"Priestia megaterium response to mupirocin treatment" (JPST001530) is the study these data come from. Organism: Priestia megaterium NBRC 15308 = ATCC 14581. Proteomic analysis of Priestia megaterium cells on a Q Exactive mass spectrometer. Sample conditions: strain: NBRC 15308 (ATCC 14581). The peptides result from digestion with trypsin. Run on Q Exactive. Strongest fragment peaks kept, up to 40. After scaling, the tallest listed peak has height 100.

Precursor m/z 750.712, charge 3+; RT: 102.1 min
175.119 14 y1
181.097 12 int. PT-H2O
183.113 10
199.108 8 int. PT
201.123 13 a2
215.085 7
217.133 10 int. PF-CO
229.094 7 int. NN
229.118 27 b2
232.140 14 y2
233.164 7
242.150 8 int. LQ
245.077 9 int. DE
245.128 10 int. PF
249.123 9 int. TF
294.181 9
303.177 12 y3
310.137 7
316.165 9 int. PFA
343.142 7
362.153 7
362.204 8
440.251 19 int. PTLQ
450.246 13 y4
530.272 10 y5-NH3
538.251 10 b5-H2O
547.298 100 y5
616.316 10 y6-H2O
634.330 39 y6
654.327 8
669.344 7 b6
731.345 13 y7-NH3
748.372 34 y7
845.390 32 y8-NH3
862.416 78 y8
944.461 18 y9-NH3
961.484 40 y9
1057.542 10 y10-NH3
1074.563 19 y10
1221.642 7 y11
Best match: IDEPTLQMTFLVNNSPFAGR (prob. 0.99)
PTMs: none
Backbone bonds with an ion: 13 of 19
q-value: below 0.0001
Protein: Large ribosomal subunit assembly factor BipA (typA, A0A0B6AM43)
Organism: Priestia megaterium
Observed mass: 2249.114 Da
Residues whose order the peaks leave open: I1-D2, E3-L6, Q7-T9